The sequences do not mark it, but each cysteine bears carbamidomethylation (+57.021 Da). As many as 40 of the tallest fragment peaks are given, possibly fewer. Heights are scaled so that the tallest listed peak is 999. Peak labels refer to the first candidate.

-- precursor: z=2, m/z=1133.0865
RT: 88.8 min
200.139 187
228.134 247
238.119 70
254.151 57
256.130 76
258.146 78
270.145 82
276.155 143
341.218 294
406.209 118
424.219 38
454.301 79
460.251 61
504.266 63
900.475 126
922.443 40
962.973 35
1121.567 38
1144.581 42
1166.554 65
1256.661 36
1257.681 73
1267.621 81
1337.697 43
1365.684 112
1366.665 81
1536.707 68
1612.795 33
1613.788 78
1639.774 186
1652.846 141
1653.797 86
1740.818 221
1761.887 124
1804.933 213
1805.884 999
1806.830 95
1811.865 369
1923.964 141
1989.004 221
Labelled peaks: none
Candidates, best first: unknown
Observed mass: 2264.158 Da

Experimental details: In terms of species, the sample is from Sordaria macrospora. Recorded for this sample: strain: R19027 (wild type); genotype: wild type; genome: PRJNA391581; material: mycelium; time: 7 days; medium: BMM liquid medium; method: trypsin digestion, pH 8. Cleaved with trypsin.